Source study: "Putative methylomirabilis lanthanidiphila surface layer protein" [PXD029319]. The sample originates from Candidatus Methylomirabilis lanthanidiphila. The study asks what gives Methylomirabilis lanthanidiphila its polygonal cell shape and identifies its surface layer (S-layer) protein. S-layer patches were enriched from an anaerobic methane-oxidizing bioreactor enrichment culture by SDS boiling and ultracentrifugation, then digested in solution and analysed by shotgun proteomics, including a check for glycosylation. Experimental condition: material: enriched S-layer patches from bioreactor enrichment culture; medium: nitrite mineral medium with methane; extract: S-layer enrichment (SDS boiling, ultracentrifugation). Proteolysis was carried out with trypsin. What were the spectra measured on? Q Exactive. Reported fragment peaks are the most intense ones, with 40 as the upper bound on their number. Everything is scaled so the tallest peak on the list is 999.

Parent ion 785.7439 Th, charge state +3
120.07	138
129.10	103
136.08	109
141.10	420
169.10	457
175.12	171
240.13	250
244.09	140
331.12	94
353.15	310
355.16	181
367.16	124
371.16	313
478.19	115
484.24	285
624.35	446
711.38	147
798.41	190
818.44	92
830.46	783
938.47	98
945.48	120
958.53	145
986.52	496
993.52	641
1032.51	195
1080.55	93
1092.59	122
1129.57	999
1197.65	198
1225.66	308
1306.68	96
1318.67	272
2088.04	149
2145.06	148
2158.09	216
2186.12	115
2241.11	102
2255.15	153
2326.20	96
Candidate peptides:
  LPNTLS[Dehydrated]GGGGNVPAADNTLGTKYR - 20%
  LPNT[Dehydrated]LSGGGGNVPAADNTLGTKYR - 15%
Positional isomers that this scan does not fully resolve.
Observed mass: 2354.210 Da
What each peak is under the best match:
imm. Y	136.08
y1	175.12
LS[Dehydrated]G internal	240.13
DNT internal	331.12
PAAD internal	355.16
y5	624.35
b12-NH3	1032.51
b13-NH3	1129.57
y12	1306.68
y22	2145.06